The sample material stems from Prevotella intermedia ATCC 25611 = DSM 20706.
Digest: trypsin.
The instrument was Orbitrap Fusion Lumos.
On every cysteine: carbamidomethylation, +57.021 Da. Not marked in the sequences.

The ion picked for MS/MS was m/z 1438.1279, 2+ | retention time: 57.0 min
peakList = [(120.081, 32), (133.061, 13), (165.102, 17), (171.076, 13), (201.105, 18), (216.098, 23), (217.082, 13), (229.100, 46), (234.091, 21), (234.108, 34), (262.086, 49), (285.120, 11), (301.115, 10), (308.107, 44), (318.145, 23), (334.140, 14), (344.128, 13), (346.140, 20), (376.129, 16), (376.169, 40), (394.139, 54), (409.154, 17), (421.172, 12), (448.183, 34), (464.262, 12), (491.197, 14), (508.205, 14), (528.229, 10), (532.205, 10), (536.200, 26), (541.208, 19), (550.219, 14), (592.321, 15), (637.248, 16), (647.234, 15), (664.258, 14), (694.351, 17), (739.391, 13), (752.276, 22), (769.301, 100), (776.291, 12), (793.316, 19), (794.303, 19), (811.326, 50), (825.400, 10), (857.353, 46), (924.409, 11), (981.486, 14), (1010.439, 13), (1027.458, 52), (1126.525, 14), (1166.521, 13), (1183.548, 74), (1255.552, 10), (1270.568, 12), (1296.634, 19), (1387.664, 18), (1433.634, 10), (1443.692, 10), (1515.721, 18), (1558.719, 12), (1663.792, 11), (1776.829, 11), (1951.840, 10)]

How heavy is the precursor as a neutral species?
The calculation (m/z − 1.00728) × 2 returns 2874.241 Da.

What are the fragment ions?
120.081 [imm. F] | 133.061 [y1] | 201.105 [internal PM-CO] | 216.098 [y2-H2O] | 217.082 [b2] | 229.100 [internal PM] | 234.091 [internal CT-CO] | 234.108 [y2] | 262.086 [internal CT] | 301.115 [internal GEN] | 308.107 [internal FC] | 334.140 [internal FGE] | 344.128 [internal DPM] | 346.140 [b3-H2O] | 376.129 [y3-H2O] | 376.169 [internal PMF] | 394.139 [y3] | 409.154 [internal FCT] | 421.172 [b4] | 448.183 [internal FGEN] | 491.197 [internal DPMF] | 532.205 [b5-H2O] | 536.200 [internal PMFC] | 541.208 [y4] | 550.219 [b5] | 637.248 [internal PMFCT] | 647.234 [b6-NH3] | 664.258 [b6] | 752.276 [y6-NH3] | 769.301 [y6] | 793.316 [b7-H2O] | 794.303 [b7-NH3] | 811.326 [b7] | 924.409 [b8] | 1387.664 [b13] | 1515.721 [b14] | 1776.829 [b16] | 1951.840 [y17]

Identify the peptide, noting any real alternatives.
DTFGENFIGVGIHQFNQSDPMFCTN
Confidence in the match: 99%

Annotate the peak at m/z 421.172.
The peak at m/z 421.172 is b4: the first 4 residues (DTFG), charge 1+.

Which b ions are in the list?
b2, b4, b5, b6, b7, b8, b13, b14 and b16.

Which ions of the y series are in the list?
y1, y2, y3, y4, y6 and y17.

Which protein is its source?
Hemin-binding protein (CUC04_01960, A0A2G9IES4), residues 373 to 397 (not unique: other genes encoding it, 3).